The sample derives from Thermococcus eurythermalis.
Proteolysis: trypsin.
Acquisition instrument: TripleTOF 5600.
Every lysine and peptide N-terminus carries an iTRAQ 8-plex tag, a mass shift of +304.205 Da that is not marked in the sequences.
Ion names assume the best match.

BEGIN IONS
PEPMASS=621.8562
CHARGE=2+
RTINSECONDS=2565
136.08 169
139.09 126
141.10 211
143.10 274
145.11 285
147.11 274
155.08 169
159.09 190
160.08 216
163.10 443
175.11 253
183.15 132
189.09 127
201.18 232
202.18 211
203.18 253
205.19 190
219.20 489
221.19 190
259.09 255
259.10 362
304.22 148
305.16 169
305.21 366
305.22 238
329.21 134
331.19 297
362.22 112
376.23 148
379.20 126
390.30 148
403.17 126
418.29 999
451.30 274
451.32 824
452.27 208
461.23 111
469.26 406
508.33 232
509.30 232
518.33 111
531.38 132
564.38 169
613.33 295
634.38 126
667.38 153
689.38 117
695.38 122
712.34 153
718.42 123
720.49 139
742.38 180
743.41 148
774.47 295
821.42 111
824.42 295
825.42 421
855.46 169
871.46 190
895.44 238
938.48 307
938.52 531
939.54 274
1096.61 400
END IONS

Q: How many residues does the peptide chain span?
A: It has 7 residues.

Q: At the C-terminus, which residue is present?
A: That is arginine (R).

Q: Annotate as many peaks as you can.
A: y3 469.26, y5 712.34, y6 825.42, b1 418.29, b2 531.38, b4 774.47, y2-17 305.16, a1 390.30, tag ion 305.21

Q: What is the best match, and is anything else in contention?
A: LIQDFFR - probable

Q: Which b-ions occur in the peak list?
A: b1, b2 and b4.

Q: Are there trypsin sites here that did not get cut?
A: It has none.

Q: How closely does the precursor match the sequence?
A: theoretical_mz=621.8610; error=-7.8 ppm.